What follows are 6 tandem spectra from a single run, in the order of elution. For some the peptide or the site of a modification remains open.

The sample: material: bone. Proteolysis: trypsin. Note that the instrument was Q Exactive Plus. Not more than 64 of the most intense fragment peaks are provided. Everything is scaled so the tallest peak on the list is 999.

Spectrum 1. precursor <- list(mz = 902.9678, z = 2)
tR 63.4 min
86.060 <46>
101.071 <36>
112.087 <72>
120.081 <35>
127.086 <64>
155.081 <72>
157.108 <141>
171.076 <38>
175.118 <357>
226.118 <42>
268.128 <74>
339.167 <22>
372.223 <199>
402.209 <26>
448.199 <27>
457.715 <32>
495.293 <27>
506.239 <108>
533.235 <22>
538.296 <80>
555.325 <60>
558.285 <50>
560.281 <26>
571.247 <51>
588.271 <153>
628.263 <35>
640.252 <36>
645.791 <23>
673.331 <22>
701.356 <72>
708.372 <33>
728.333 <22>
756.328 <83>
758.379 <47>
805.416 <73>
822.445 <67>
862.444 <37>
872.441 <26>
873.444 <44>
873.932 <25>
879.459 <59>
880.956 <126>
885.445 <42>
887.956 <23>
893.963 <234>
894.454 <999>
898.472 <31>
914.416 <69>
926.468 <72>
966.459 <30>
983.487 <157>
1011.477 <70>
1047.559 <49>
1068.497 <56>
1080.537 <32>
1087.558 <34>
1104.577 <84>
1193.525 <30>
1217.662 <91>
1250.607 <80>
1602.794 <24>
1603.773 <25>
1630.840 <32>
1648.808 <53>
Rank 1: RGSTGEIGPAGPP[Oxidation]GPP[Oxidation]GLR
Estimated probability: 70%
Annotation: 894.454 parent-NH3++, 175.118 y1, 893.963 parent-H2O++, 983.487 b11, 588.271 b6, 157.108 y1-H2O, 1217.662 y13, 1104.577 y12, 1250.607 b14, 538.296 y5-NH3, 268.128 int(GPP[Oxidation]), 805.416 y8-NH3, 155.081 int(GP), 112.087 Imm-R-NH3, 701.356 b7, 926.468 b10, 822.445 y8, 127.086 int(GP-CO), 555.325 y5, 879.459 y9, 1648.808 y18, 571.247 b6-NH3, 1047.559 y11, 758.379 b8, 226.118 int(GPA), 171.076 int(P[Oxidation]G), 862.444 y9-NH3, 1087.558 y12-NH3, 708.372 y7-NH3, 1080.537 b12, 898.472 a10, 966.459 b11-NH3, 402.209 b4, 560.281 a6, 339.167 int(AGPP[Oxidation])

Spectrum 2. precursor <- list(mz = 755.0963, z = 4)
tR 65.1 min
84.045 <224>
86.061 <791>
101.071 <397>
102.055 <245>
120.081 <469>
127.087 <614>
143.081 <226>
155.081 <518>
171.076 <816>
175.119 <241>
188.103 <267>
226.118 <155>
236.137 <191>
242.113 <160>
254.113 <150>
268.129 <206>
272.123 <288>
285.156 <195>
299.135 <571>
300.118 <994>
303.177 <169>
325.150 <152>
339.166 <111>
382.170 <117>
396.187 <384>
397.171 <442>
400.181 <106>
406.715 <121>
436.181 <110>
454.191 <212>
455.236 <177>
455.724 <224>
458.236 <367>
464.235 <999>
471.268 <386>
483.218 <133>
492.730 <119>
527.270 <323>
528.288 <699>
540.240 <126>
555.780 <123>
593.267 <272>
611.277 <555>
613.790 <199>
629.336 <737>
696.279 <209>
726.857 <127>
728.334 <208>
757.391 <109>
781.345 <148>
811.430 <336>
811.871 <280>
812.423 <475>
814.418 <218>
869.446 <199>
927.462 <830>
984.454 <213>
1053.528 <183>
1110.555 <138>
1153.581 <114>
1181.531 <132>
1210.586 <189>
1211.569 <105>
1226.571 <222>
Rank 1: GPP[Oxidation]GASGAP[Oxidation]GPQGFQGPP[Oxidation]GEP[Oxidation]GEP[Oxidation]GQTGPAGAR
Estimated probability: 65%
Annotation: 464.235 y10++, 300.118 int(P[Oxidation]GE), 927.462 y10, 171.076 int(P[Oxidation]G), 629.336 y7, 528.288 y6, 127.087 a2, 299.135 int(P[Oxidation]GQ), 611.277 b8, 155.081 b2, 120.081 Imm-F, 397.171 int(PP[Oxidation]GE), 101.071 Imm-Q, 471.268 y5, 396.187 b5, 811.871 y17++, 593.267 b8-H2O, 102.055 Imm-E, 175.119 y1, 143.081 int(P[Oxidation]G-CO), 84.045 Imm-E-H2O, 455.724 y10-NH3++, 1226.571 y13, 814.418 y9, 268.129 b3, 613.790 y13++, 236.137 y5++, 303.177 y3, 242.113 int(P[Oxidation]GA), 226.118 int(PQ), 325.150 b4, 781.345 b10, 483.218 b6, 540.240 b7, 339.166 int(PP[Oxidation]GA), 757.391 y8, 400.181 int(P[Oxidation]GQT)

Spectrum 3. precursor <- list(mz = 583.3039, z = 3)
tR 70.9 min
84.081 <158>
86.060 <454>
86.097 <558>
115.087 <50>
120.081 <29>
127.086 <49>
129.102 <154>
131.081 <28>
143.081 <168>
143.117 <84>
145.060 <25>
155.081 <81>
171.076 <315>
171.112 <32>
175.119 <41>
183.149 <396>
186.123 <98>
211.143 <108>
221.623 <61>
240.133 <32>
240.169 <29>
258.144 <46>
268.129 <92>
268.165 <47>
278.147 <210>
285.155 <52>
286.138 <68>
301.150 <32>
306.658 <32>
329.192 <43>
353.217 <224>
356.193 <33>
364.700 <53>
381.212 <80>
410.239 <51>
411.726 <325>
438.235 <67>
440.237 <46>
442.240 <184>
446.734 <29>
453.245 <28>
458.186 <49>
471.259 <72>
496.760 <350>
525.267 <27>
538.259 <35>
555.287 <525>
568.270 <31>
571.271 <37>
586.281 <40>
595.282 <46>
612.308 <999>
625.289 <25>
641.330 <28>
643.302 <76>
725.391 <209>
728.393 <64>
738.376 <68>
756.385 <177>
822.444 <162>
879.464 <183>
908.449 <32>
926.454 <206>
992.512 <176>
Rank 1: GDVGP[Oxidation]LGPLGKEGP[Oxidation]P[Oxidation]GPR
Estimated probability: 35%
Other candidates: GDVGPLGP[Oxidation]LGKEGP[Oxidation]P[Oxidation]GPR (35%)
Annotation for the first candidate: 86.097 Imm-L/I, 183.149 int(PL-CO), 171.076 int(GP[Oxidation]), 278.147 y5++, 442.240 y4, 143.081 int(GP[Oxidation]-CO), 84.081 Imm-K-NH3, 211.143 int(PL), 186.123 int(GK), 268.129 int(P[Oxidation]GP), 143.117 int(LG-CO), 155.081 int(GP), 381.212 int(P[Oxidation]LGP), 221.623 y4++, 127.086 int(GP-CO), 268.165 int(LGP), 258.144 int(KE), 595.282 y6-NH3, 329.192 y3, 175.119 y1, 538.259 y5-NH3, 306.658 y6++, 171.112 int(LG), 240.133 int(KE-H2O), 908.449 y9-H2O, 145.060 a2

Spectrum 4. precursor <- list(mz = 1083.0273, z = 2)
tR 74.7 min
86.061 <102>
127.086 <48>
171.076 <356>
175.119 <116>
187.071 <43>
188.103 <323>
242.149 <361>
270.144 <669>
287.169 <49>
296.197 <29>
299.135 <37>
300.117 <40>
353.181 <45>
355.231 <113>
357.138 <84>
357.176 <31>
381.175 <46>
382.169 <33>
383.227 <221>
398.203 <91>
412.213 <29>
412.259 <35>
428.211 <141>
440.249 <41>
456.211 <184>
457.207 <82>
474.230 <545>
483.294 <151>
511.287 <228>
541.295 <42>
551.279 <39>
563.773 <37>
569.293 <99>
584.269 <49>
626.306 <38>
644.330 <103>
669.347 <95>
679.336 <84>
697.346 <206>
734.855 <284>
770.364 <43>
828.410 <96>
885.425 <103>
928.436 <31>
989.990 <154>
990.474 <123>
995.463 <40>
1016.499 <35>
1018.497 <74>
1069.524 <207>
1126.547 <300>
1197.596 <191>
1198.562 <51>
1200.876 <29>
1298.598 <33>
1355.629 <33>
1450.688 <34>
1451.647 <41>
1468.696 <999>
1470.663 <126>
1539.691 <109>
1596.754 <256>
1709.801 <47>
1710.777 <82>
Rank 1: GEP[Oxidation]GVIGAP[Oxidation]GTAGPSGPSGIP[Oxidation]GER
Estimated probability: 35%
Other candidates: GEP[Oxidation]GVLGAP[Oxidation]GTAGPSGPSGLP[Oxidation]GER (35%)
Annotation for the first candidate: 1468.696 y16, 270.144 int(P[Oxidation]GV), 474.230 y4, 242.149 int(IGA), 171.076 int(P[Oxidation]G), 1126.547 y12, 734.855 y16++, 1596.754 y18, 511.287 int(P[Oxidation]GVIGA), 383.227 int(P[Oxidation]GVI), 1069.524 y11, 697.346 b8, 1197.596 y13, 456.211 b5, 989.990 y22++, 428.211 a5, 175.119 y1, 644.330 y6, 885.425 y9, 569.293 b6, 828.410 y8, 679.336 b8-H2O, 357.138 b4, 457.207 y4-NH3, 187.071 b2, 770.364 y17++, 541.295 a6, 440.249 int(P[Oxidation]GVIG), 300.117 b3, 551.279 b6-H2O, 626.306 b7, 563.773 y12++, 299.135 int(GAP[Oxidation]G), 1450.688 y16-H2O, 1355.629 y15

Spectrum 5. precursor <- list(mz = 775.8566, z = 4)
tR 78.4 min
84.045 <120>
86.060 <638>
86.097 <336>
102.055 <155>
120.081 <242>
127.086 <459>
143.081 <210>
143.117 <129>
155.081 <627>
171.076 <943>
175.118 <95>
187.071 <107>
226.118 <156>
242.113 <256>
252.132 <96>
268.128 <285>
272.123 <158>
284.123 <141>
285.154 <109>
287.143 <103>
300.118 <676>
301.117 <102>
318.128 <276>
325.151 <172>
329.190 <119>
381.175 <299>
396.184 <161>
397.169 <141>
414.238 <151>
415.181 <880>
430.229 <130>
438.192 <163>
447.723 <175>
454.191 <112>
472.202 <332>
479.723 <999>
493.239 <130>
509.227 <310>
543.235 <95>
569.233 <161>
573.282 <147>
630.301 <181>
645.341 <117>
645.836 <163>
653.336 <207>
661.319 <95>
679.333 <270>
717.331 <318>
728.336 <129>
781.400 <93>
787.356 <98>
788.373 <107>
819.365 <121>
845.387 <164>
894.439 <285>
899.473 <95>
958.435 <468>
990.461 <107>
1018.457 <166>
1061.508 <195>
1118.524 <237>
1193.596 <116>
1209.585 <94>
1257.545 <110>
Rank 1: GLP[Oxidation]GP[Oxidation]PGAP[Oxidation]GPQGFQGPPGEP[Oxidation]GEP[Oxidation]GASGP[Oxidation]MGPR
Estimated probability: 15%
Other candidates: GLP[Oxidation]GPP[Oxidation]GAPGP[Oxidation]QGFQGPPGEP[Oxidation]GEP[Oxidation]GASGP[Oxidation]MGPR (15%)
Annotation for the first candidate: 479.723 y10++, 300.118 int(GEP[Oxidation]), 958.435 y10, 86.097 Imm-L/I, 717.331 y7, 381.175 int(P[Oxidation]GP[Oxidation]P), 268.128 int(GP[Oxidation]P), 679.333 b8, 242.113 int(GAP[Oxidation]), 120.081 Imm-F, 630.301 y6, 325.151 int(GP[Oxidation]PG), 845.387 y9, 396.184 int(P[Oxidation]GPQ), 226.118 int(PGA), 102.055 Imm-E, 573.282 y5, 397.169 int(PGEP[Oxidation]), 284.123 int(P[Oxidation]GP[Oxidation]), 493.239 int(PGAP[Oxidation]GP), 143.117 a2, 819.365 y17++, 84.045 Imm-E-H2O, 329.190 y3, 454.191 int(PGEP[Oxidation]G), 1257.545 y13, 788.373 y8, 287.143 y5++, 252.132 int(GPP), 175.118 y1, 661.319 b8-H2O

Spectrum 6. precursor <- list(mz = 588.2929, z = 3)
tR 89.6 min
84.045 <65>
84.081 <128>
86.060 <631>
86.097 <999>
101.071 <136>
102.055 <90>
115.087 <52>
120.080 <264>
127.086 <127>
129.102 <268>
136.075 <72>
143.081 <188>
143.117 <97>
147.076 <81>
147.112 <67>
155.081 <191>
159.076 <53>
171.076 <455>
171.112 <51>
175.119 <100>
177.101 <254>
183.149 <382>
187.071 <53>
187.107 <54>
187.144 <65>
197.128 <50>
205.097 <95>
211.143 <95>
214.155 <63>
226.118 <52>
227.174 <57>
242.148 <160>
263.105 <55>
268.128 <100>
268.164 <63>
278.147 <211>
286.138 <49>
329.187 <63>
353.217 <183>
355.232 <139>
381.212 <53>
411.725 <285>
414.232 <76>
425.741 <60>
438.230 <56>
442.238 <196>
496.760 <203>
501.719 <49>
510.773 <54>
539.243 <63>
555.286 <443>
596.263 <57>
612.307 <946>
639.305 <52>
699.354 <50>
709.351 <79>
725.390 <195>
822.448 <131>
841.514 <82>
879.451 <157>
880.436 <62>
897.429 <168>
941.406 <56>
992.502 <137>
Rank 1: no reliable match